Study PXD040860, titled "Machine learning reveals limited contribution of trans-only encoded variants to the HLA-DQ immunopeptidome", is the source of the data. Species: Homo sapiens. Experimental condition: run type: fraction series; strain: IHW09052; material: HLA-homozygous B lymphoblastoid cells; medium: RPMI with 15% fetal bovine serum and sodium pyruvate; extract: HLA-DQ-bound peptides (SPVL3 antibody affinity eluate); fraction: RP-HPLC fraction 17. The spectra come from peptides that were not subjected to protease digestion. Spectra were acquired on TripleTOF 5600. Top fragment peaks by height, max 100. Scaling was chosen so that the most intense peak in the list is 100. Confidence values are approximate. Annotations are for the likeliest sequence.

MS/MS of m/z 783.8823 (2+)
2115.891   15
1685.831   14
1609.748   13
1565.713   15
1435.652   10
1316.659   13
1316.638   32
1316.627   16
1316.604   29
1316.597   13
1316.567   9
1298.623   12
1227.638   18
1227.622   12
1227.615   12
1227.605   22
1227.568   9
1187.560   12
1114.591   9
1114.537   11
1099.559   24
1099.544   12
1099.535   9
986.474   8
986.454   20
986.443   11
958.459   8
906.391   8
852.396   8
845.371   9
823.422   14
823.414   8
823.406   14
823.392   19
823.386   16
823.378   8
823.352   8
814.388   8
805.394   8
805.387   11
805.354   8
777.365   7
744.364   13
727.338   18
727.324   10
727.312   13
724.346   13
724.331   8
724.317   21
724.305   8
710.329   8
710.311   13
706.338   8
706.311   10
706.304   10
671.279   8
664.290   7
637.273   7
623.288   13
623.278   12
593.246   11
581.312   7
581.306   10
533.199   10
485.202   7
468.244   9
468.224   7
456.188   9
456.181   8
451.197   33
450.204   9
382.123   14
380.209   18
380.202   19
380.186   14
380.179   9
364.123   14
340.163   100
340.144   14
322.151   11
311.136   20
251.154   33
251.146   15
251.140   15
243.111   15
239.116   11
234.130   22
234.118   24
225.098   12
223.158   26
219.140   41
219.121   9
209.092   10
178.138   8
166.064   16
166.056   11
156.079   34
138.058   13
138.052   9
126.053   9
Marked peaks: 340.163 is y3, 156.079 is y1, 451.197 is y4-NH3, 251.154 is b2, 1316.604 is y11, 223.158 is a2, 1227.605 is b10, 986.454 is b8, 823.392 is b7, 727.338 is y12++, 243.111 is y2, 380.186 is b3, 744.364 is y6, 623.278 is b5, 225.098 is y2-H2O, 1187.560 is y10, 1099.544 is b9, 1298.623 is y11-H2O, 805.387 is b7-H2O, 322.151 is y3-H2O, 706.311 is b6-H2O, 581.306 is y5, 1435.652 is y12-H2O, 450.204 is y4-H2O, 958.459 is a8, 724.331 is b6, 706.338 is b12++, 468.224 is y4, 485.202 is b8-NH3++
Sequences that fit:
1. IHEDQTVYIQPSH, 99%
Modifications: none | Formula: C69H103N19O23 | Monoisotopic mass: 1565.7474 Da | Intensity explained: 38% | From protein: Ferric-chelate reductase 1 (FRRS1, Q6ZNA5) | Protein positions: 262-274 | Species: Homo sapiens